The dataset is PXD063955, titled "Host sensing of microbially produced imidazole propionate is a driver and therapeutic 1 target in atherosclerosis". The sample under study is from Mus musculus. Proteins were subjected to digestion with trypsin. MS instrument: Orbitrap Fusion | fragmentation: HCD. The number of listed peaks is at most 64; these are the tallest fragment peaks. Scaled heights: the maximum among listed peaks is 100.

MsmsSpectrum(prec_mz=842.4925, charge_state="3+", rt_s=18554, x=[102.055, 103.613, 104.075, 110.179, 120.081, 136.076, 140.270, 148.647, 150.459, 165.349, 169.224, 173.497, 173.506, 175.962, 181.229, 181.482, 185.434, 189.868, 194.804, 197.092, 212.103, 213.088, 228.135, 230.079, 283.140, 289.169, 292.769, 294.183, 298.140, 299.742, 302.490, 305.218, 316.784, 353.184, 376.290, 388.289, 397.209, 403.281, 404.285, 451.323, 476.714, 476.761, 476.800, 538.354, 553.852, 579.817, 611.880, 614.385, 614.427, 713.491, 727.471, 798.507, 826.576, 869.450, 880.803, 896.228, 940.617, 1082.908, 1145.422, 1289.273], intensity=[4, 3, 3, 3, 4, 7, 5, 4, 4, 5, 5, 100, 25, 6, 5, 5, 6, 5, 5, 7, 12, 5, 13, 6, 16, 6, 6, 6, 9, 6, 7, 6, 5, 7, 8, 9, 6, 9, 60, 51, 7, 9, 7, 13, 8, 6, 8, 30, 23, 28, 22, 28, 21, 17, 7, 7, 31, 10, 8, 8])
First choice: (+304.21)-VPIVINPNAYDNLAIYK(+304.21)
How sure: 99%
Mods: a TMTpro tag on the N-terminus and a TMTpro tag on K17
Mass error: +0.2 ppm
Share of listed intensity explained: 47%
Cleavages seen: 9 of 16
From protein: Inactive tyrosine-protein kinase PEAK1 (Peak1, Q69Z38)
Protein's organism: Mus musculus
Residues the ladder does not order: P2-I3, P7-L13
Identified fragments: 404.285 b(1) | 451.323 y(1) | 940.617 b(6) | 614.385 y(2) | 798.507 y(4) | 713.491 b(4) | 614.427 b(3) | 727.471 y(3) | 826.576 b(5) | 283.140 internal PNA | 228.135 internal IN | 212.103 internal NP | 376.290 a(1) | 136.076 imm(Y) | 305.218 whole tag | 230.079 internal DN